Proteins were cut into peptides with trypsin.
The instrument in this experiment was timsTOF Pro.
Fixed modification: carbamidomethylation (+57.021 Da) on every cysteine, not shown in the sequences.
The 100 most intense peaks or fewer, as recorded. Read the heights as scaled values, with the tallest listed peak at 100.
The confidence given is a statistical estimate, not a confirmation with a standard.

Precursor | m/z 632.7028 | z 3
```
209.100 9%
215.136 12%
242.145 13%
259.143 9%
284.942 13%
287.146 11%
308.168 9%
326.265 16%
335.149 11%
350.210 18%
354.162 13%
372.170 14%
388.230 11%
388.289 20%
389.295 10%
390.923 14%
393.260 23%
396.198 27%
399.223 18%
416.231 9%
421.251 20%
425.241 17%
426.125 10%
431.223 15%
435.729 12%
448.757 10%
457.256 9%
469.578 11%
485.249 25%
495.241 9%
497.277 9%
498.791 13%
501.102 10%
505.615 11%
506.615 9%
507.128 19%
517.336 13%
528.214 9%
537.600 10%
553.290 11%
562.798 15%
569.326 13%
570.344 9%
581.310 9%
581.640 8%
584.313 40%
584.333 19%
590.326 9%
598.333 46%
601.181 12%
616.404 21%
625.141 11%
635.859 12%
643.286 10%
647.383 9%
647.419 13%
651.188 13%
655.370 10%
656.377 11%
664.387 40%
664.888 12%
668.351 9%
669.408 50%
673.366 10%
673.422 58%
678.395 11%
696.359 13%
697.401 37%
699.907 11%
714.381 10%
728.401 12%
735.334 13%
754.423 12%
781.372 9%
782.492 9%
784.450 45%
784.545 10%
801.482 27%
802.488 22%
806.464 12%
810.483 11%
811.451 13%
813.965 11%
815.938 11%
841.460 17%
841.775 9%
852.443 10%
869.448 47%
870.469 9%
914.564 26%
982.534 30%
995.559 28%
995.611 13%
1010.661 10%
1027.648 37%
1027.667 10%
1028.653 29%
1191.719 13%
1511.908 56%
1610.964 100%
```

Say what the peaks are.
- y3 +LKK, 388.289
- y4 +E, 517.336
- y5 +V, 616.404
- y6 +G, 673.422
- y7 +Q, 801.482
- y8 +I, 914.564
- y9 +I, 1027.648
- y11++ +HY, 664.387
- y12++ +A, 699.907
- y13 +L, 1511.908
- y14 +V, 1610.964
- b6, 569.326
- b8 +HY, 869.448
- b9 +I, 982.534
- b15++, 811.451
- y7-NH3, 784.450
- a8, 841.460
- internal GVEL, 399.223
- internal LAHY, 485.249
- y3 isotope, 389.295
- y11++ isotope, 664.888
- y7 isotope, 802.488
- y9 isotope, 1028.653

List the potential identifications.
DGIVLAHYIIQGVELKK (very strong, 99%)

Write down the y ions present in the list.
y3, y4, y5, y6, y7, y8, y9, y11, y12, y13 and y14.